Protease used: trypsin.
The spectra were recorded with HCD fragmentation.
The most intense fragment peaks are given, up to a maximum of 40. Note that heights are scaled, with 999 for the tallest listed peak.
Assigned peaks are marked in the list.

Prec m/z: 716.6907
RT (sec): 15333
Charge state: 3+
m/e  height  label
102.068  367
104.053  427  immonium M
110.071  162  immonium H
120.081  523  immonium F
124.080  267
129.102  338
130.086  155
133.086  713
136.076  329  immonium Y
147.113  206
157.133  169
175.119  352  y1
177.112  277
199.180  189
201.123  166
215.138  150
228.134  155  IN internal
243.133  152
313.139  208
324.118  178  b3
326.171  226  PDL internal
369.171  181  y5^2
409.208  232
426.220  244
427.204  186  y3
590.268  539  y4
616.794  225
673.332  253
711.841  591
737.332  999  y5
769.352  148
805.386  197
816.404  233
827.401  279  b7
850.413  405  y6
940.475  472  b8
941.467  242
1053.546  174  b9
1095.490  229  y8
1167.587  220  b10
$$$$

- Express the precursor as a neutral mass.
  2147.050 Da [(m/z − 1.00728) × 3].

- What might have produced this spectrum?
  [-17.0265]-QPDLFKDIINMLFYHDR
Confidence in the match: 0.99

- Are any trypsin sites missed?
  1, namely after K6.

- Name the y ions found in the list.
  y1, y3, y4, y5, y6 and y8.

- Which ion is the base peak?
  The ion observed at m/z 737.332 is y5. It represents the last 5 residues (FYHDR), charge 1+.